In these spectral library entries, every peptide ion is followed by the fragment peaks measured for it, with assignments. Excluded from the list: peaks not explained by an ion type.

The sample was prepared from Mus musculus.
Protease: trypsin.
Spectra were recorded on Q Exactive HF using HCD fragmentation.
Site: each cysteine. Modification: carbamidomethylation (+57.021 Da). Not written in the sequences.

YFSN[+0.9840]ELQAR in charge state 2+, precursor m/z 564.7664
1) 120.080 : 48.56 = immonium F
2) 136.075 : 100.00 = immonium Y
3) 158.092 : 2.95 = y1-NH3
4) 175.118 : 10.96 = y1
5) 203.065 : 2.99 = internal-SN[+0.9840]
6) 242.149 : 2.42 = internal-LQ
7) 245.076 : 1.31 = internal-N[+0.9840]E
8) 246.155 : 6.27 = y2
9) 283.143 : 49.39 = a2
10) 311.138 : 6.24 = b2
11) 332.105 : 4.22 = internal-SN[+0.9840]E
12) 357.183 : 2.30 = y3-NH3
13) 374.211 : 4.48 = y3
14) 445.193 : 1.18 = internal-SN[+0.9840]EL
15) 487.296 : 11.27 = y4
16) 598.332 : 2.35 = y5-H2O
17) 616.338 : 19.07 = y5
18) 731.367 : 8.87 = y6
19) 800.379 : 2.47 = y7-H2O
20) 818.398 : 51.71 = y7
21) 947.445 : 3.10 = y8-H2O
22) 965.464 : 11.22 = y8
Conf.: 90%